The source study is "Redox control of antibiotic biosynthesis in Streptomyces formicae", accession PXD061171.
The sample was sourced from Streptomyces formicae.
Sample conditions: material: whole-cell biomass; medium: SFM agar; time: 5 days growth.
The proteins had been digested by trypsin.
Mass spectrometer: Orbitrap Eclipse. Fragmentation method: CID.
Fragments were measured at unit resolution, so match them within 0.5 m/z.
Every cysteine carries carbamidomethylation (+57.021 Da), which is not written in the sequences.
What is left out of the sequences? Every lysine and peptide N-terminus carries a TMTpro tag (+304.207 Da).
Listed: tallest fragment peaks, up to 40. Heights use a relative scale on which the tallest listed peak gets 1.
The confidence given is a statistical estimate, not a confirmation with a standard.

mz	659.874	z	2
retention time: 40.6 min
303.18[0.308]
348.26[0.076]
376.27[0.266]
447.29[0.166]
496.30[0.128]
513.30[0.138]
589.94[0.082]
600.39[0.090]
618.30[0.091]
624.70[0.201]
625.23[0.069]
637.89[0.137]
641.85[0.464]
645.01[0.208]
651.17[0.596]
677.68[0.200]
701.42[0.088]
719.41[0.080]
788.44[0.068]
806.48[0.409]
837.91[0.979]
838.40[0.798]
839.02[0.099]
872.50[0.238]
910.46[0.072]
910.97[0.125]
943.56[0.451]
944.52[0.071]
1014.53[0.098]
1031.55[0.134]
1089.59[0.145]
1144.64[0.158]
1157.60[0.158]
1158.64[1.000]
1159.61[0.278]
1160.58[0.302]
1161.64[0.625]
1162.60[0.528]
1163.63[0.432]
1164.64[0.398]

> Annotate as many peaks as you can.
y4 513.30; y6 +TS 701.42; y8 +GN 872.50; y9 +A 943.56; b1 +A 376.27; b2 +A 447.29; b4 +GN 618.30; b5 +T 719.41; b6 +S 806.48; b8 +PQ 1031.55; b9 +L 1144.64; y4-NH3 496.30; b6-H2O 788.44; b8-NH3 1014.53; a1 348.26; y5 or b4-H2O 600.39; parent-H2O^2+ 651.17; y9 13C 944.52

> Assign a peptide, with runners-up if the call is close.
AAGNTSPQLR, confident, 99%

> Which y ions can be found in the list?
y4, y6, y8 and y9.

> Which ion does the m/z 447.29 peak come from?
m/z 447.29 = b2; the first 2 residues (AA), charge 1+.

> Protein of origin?
Phospholipid-binding protein (KY5_1697, A0A291Q5F3), residues 40 to 49.

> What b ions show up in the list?
b1, b2, b4, b5, b6, b8 and b9.